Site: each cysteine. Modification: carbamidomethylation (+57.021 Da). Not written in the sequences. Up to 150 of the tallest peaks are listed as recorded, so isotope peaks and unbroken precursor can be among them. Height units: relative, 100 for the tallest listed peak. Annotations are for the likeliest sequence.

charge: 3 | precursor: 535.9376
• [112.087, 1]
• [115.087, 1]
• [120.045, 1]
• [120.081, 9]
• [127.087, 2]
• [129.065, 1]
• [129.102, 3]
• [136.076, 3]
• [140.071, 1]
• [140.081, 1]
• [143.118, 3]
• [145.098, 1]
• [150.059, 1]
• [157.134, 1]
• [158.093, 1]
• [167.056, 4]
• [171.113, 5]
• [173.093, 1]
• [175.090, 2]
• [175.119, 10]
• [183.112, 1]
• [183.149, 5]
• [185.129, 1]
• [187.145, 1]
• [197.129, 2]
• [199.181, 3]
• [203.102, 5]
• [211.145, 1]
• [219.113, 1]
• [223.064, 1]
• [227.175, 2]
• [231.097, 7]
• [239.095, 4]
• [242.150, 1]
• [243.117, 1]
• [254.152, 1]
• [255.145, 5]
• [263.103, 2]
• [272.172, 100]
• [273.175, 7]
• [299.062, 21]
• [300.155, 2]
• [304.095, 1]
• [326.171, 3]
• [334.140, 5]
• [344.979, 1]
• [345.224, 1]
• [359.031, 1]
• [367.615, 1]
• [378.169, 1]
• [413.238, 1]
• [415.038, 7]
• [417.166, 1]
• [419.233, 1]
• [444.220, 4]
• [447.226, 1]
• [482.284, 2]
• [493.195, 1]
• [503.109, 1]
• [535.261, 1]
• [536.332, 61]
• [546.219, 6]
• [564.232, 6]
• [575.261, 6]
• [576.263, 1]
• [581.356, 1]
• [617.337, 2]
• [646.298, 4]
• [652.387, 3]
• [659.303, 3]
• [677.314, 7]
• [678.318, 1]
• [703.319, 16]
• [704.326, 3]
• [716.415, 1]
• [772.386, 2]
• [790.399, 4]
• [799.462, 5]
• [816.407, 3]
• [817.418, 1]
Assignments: 175.119 -> y1 +R | 272.172 -> y2 +P | 444.220 -> y4 +GD | 575.261 -> y5 +M | 646.298 -> y6 +A | 703.319 -> y7 +G | 816.407 -> y8 +L | 231.097 -> b2 +TE | 378.169 -> b3 +F | 493.195 -> b4 +D | 564.232 -> b5 +A | 677.314 -> b6 +I | 790.399 -> b7 +L | 158.093 -> y1-NH3 | 255.145 -> y2-NH3 | 546.219 -> b5-H2O | 659.303 -> b6-H2O | 772.386 -> b7-H2O | 203.102 -> a2 | 129.065 -> internal GA | 143.118 -> internal LG-CO | 157.134 -> internal AI-CO | 171.113 -> internal LG | 185.129 -> internal AI | 199.181 -> internal IL-CO | 227.175 -> internal IL | 242.150 -> internal LGA | 263.103 -> internal FD | 300.155 -> internal DAI | 304.095 -> internal MGD | 334.140 -> internal FDA | 413.238 -> internal DAIL | 447.226 -> internal FDAI | 112.087 -> immonium R-NH3 | 120.081 -> immonium F | 273.175 -> y2 isotope | 576.263 -> y5 isotope | 678.318 -> b6 isotope | 704.326 -> y7 isotope | 817.418 -> y8 isotope
First choice: TEFDAILLGAMGDPR (99%)
Mods: none | Formula: C70H112N18O23S | Calculated mass: 1604.7868 Da | Mass error: +2.6 ppm | Explained intensity: 61% | Backbone bonds with an ion: 12 of 14 | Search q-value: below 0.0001 | Measured neutral mass: 1604.791 Da | Order not shown by the fragments: T1-E2, G12-D13

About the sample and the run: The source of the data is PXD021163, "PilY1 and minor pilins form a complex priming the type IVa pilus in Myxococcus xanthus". Origin (species): Myxococcus xanthus DK 1622. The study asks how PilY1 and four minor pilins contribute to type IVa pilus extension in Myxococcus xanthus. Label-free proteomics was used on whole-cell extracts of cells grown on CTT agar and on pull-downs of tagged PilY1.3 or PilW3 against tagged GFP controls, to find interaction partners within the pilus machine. Sample conditions: strain: DK1622 derivative. Cleaved with trypsin. The instrument in this experiment was Q Exactive.